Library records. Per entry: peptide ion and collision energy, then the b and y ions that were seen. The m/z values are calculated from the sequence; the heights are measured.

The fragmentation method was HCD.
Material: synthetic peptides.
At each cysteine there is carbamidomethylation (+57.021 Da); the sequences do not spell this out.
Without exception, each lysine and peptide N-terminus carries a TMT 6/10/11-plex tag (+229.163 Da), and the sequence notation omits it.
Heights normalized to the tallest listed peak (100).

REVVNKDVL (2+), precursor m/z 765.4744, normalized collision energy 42
386.271	18.99 <b1+>
515.314	5.00 <b2+>
614.382	17.00 <b3+>
650.393	100.00 <b7++>
699.927	9.00 <b8++>
703.455	4.00 <y4+>
713.451	6.00 <b4+>
817.498	10.00 <y5+>
827.494	6.00 <b5+>
916.567	4.00 <y6+>
1144.677	15.00 <y8+>

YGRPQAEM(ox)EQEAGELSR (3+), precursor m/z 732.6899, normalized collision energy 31
175.119	52.00 <y1+>
262.151	10.00 <y2+>
303.682	24.00 <b3++>
352.208	7.00 <b4++>
375.235	49.00 <y3+>
393.234	9.00 <b1+>
416.237	9.00 <b5++>
451.756	8.00 <b6++>
504.278	4.00 <y4+>
516.277	56.98 <b7++>
561.299	24.00 <y5+>
589.795	10.00 <b8++>
606.356	5.00 <b3+>
632.336	77.00 <y6+>
654.316	31.01 <b9++>
718.346	25.00 <b10++>
761.379	33.01 <y7+>
782.867	64.01 <b11++>
795.857	5.00 <y14++>
818.385	27.00 <b12++>
846.896	21.00 <b13++>
889.437	40.99 <y8+>
902.418	18.01 <y16++>
911.417	100.00 <b14++>
967.959	24.00 <b15++>
1011.475	29.00 <b16++>
1018.480	25.00 <y9+>
1165.515	21.00 <y10+>
1365.595	6.00 <y12+>

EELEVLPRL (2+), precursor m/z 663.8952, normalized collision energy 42
288.203	3.00 <y2+>
359.213	31.01 <b1+>
385.256	32.01 <y3+>
488.255	43.99 <b2+>
498.340	8.00 <y4+>
597.408	21.00 <y5+>
601.339	31.01 <b3+>
726.451	11.00 <y6+>
730.382	100.00 <b4+>
829.450	42.99 <b5+>
839.535	9.00 <y7+>
942.535	14.00 <b6+>
968.578	8.00 <y8+>

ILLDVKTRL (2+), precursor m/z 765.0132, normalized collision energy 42
288.203	8.00 <y2+>
343.254	100.00 <b1+>
389.251	5.00 <y3+>
423.292	17.00 <y5++>
456.338	54.00 <b2+>
569.422	16.00 <b3+>
684.449	62.01 <b4+>
699.466	13.00 <b8++>
746.509	9.00 <y4+>
783.518	9.00 <b5+>
845.577	75.00 <y5+>
960.604	18.01 <y6+>
1073.688	37.01 <y7+>
1186.772	36.01 <y8+>
1241.823	7.00 <b7+>

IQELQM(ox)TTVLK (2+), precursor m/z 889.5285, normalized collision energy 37
343.254	74.02 <b1+>
376.276	100.00 <y1+>
471.313	54.00 <b2+>
489.360	68.02 <y2+>
588.428	31.01 <y3+>
600.355	97.02 <b3+>
689.476	52.98 <y4+>
713.440	62.01 <b4+>
790.524	31.01 <y5+>
841.498	60.01 <b5+>
937.559	3.00 <y6+>
988.534	4.00 <b6+>
1065.618	4.00 <y7+>
1089.581	3.00 <b7+>
1178.702	2.00 <y8+>
1190.629	4.00 <b8+>
1289.697	3.00 <b9+>
1402.781	2.00 <b10+>

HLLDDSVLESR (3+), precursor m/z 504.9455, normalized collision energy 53
175.119	18.01 <y1+>
184.118	6.00 <b1++>
240.660	2.00 <b2++>
262.151	29.00 <y2+>
354.716	2.00 <b4++>
367.229	100.00 <b1+>
391.194	7.00 <y3+>
480.313	22.00 <b2+>
504.278	10.00 <y4+>
505.279	2.00 <b7++>
593.397	2.00 <b3+>
603.346	2.00 <y5+>
690.378	2.00 <y6+>
708.424	2.00 <b4+>
823.451	2.00 <b5+>

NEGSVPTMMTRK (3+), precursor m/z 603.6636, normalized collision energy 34
266.692	4.00 <y2++>
344.213	26.00 <b1+>
376.276	62.01 <y1+>
448.256	5.00 <y5++>
473.256	25.00 <b2+>
530.277	30.00 <b3+>
547.307	45.00 <y7++>
596.841	10.00 <y8++>
617.309	100.00 <b4+>
640.357	4.00 <y9++>
668.868	27.00 <y10++>
716.378	87.01 <b5+>
717.358	24.00 <b11++>
733.389	15.00 <y11++>
764.465	7.00 <y4+>
895.505	8.00 <y5+>
914.478	23.00 <b7+>
996.553	8.00 <y6+>
1045.519	6.00 <b8+>
1093.606	79.98 <y7+>
1192.674	5.00 <y8+>
1336.728	10.00 <y10+>
1465.770	5.00 <y11+>

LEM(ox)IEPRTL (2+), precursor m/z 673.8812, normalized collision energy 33
233.150	3.12 <y2+>
343.254	12.50 <b1+>
472.297	12.50 <b2+>
486.303	100.00 <y4+>
557.810	9.38 <b7++>
619.332	3.12 <b3+>
732.416	3.12 <b4+>
861.459	28.12 <b5+>

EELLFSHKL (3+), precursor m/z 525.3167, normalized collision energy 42
313.713	18.99 <y3++>
357.229	5.00 <y4++>
359.213	14.00 <b1+>
430.763	2.00 <y5++>
488.255	83.98 <b2+>
489.360	64.01 <y2+>
601.339	100.00 <b3+>
626.419	18.01 <y3+>
713.451	22.00 <y4+>
714.424	64.99 <b4+>
860.519	9.00 <y5+>
861.492	17.00 <b5+>
948.524	10.00 <b6+>

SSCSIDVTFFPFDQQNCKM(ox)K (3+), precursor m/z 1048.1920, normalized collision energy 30
317.202	15.00 <b1+>
376.276	37.99 <y1+>
404.234	11.00 <b2+>
520.803	8.00 <y4++>
564.265	15.00 <b3+>
577.825	12.00 <y5++>
641.854	11.00 <y6++>
651.297	18.99 <b4+>
705.884	100.00 <y7++>
763.397	9.00 <y8++>
764.381	28.00 <b5+>
836.931	15.00 <y9++>
879.408	98.00 <b6+>
885.458	79.00 <y10++>
958.992	25.00 <y11++>
978.476	38.99 <b7+>
1032.526	18.01 <y12++>
1079.524	45.00 <b8+>
1083.050	15.00 <y13++>
1132.584	24.00 <y14++>
1154.643	16.00 <y5+>
1190.098	10.00 <y15++>
1226.592	50.98 <b9+>
1246.640	10.00 <y16++>
1373.661	58.98 <b10+>
1732.809	16.00 <b13+>
1769.908	12.00 <y10+>

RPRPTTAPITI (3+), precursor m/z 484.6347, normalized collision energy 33
132.102	25.00 <y1+>
233.150	43.99 <y2+>
386.271	3.00 <b1+>
469.790	2.00 <b6++>
505.309	68.99 <b7++>
553.835	25.00 <b8++>
610.377	100.00 <b9++>
660.901	26.00 <b10++>

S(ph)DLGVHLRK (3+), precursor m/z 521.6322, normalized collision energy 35
266.692	2.00 <y2++>
323.234	9.00 <y3++>
376.276	15.00 <y1+>
391.764	10.00 <y4++>
397.169	7.00 <b1+>
441.298	2.00 <y5++>
459.718	5.00 <b6++>
469.809	15.00 <y6++>
512.195	28.00 <b2+>
526.351	100.00 <y7++>
583.864	16.00 <y8++>
594.310	4.00 <b8++>
625.280	3.00 <b3+>
682.301	5.00 <b4+>
781.369	5.00 <b5+>

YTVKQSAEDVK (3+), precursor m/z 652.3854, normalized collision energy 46
376.276	100.00 <y1+>
393.234	64.99 <b1+>
475.344	96.00 <y2+>
475.807	21.00 <b4++>
494.281	54.00 <b2+>
539.837	13.00 <b5++>
583.353	9.00 <b6++>
590.371	20.00 <y3+>
593.350	30.00 <b3+>
681.903	5.00 <y8++>
719.414	16.00 <y4+>
740.906	23.00 <b9++>
781.961	7.00 <y10++>
790.451	12.00 <y5+>
877.483	20.00 <y6+>
1005.541	10.00 <y7+>

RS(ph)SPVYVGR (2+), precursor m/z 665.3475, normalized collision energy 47
175.119	100.00 <y1+>
232.140	28.00 <y2+>
331.209	16.00 <y3+>
369.181	2.00 <b4++>
386.271	35.01 <b1+>
389.216	1.00 <y7++>
418.715	7.00 <b5++>
494.272	15.00 <y4+>
593.341	6.00 <y5+>
690.393	28.00 <y6+>
777.425	21.00 <y7+>
836.423	1.00 <b5+>